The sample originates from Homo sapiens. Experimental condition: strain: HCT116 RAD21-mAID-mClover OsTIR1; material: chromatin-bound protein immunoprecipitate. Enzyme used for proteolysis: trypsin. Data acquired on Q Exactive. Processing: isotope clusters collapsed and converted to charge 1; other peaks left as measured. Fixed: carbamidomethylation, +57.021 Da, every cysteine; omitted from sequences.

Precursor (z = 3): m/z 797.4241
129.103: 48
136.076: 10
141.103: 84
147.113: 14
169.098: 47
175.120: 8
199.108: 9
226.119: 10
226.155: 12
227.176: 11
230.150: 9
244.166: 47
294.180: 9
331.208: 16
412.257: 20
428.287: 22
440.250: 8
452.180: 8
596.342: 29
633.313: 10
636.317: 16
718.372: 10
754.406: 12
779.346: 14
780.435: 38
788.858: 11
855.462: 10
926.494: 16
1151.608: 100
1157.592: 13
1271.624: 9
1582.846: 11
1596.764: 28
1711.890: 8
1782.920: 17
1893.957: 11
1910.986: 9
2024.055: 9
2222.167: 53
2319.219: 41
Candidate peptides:
1) APPTLQAETTTKPQATSAPSPAPK (confidence 99%)
Theoretical neutral mass: 2389.2489 Da; Precursor error: +0.7 ppm; Share of listed intensity explained: 73%; Bonds covered: 15 of 23; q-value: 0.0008; Neutral mass: 2389.250 Da
Identified fragments: y1-H2O+ = 129.103, a2+ = 141.103, y1+ = 147.113, b2+ = 169.098, int PT = 199.108, int PQ = 226.119, y2-H2O+ = 226.155, int TK = 230.150, y2+ = 244.166, y4+ = 412.257, int PTLQ = 440.250, y6+ = 596.342, y8+ = 754.406, y9+ = 855.462, y10+ = 926.494, y12+ = 1151.608, y16+ = 1582.846, y17+ = 1711.890, y18+ = 1782.920, y19-NH3+ = 1893.957, y19+ = 1910.986, y20+ = 2024.055, y22+ = 2222.167, y23+ = 2319.219